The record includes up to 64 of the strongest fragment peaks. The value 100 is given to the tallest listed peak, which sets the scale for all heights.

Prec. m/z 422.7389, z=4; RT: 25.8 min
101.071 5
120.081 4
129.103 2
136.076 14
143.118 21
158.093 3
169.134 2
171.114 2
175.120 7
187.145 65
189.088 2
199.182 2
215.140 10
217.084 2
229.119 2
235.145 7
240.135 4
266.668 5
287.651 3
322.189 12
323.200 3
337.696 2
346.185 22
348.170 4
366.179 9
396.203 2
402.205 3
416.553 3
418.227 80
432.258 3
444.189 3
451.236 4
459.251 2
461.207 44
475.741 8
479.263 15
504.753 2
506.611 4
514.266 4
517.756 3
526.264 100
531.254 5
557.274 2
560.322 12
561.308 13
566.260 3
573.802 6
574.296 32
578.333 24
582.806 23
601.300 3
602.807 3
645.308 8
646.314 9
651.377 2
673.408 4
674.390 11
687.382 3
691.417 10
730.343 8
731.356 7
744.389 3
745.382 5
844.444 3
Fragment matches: 143.12 a2; 561.31 y4; 674.39 y5; 451.24 b9(2+); 506.61 y13(3+); 432.26 y3; 337.70 y5(2+); 171.11 b2; 129.10 y1-H2O; 651.38 y11(2+)
Putative IDs:
  GIDTTKVDALLEERK | 90%
Mods: none
Elemental formula: C72H126N20O26
Theoretical neutral mass: 1686.9152 Da
Intensity explained: 9%
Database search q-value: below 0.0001
Probably co-isolated: EVHLVILDNGR (3+, m/z 422.24): 175.12 y1; 229.12 b2; 346.19 y3; 366.18 b3; 479.26 b4; 574.30 y5; 578.33 b5; 687.38 y6; 691.42 b6

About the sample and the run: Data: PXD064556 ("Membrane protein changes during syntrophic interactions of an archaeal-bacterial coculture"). The study covers Nitratidesulfovibrio vulgaris str. Hildenborough and Methanococcus maripaludis S2. Experimental condition: material: whole cells; medium: CCMA medium, anaerobic, 37 °C; time: stationary phase. Proteins were cut into peptides with trypsin. The spectra come from Orbitrap Exploris 480, and fragmentation was by HCD.